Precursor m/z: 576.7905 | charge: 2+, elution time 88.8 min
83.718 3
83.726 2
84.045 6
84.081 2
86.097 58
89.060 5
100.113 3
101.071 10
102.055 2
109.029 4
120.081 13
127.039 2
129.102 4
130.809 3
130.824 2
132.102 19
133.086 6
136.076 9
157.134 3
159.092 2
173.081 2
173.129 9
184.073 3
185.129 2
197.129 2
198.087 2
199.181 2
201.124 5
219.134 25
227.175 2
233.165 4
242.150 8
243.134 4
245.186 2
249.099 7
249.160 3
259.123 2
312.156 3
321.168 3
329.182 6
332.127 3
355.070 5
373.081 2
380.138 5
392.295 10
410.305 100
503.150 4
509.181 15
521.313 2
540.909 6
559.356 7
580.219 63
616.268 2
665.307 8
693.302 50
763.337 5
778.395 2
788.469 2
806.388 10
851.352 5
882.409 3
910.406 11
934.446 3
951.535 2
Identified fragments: a1 84.045 | imm L/I 86.097 | imm Q 101.071 | imm E 102.055 | y1 132.102 | internal AL-28 157.134 | internal AL 185.129 | internal LL-28 199.181 | y2-18 201.124 | y2 219.134 | internal LL 227.175 | internal LQ 242.150 | b2 249.099 | y3-18 329.182 | internal MEA 332.127 | b3 380.138 | b4 509.181 | b5 580.219 | a6 665.307 | b6 693.302 | a7 778.395 | b7 806.388 | b8 934.446
Plausible peptides: {"(pyro)-QHMEALLQSL": "very strong"}
Formula: C50H81N13O16S; Theoretical neutral mass: 1151.5645 Da; Precursor error: +1.7 ppm; Cleavages seen: 8 of 9; Order not fixed by the main ion series: Q1-H2

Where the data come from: The origin of the sample is Homo sapiens. Experimental condition: material: lung tumor tissue; clinical group: non-small cell lung carcinoma; extract: MHC class I immunoprecipitation (W6/32), eluted peptides. Digestion: none; peptides measured without protease treatment. Analysis was carried out on orbitrap.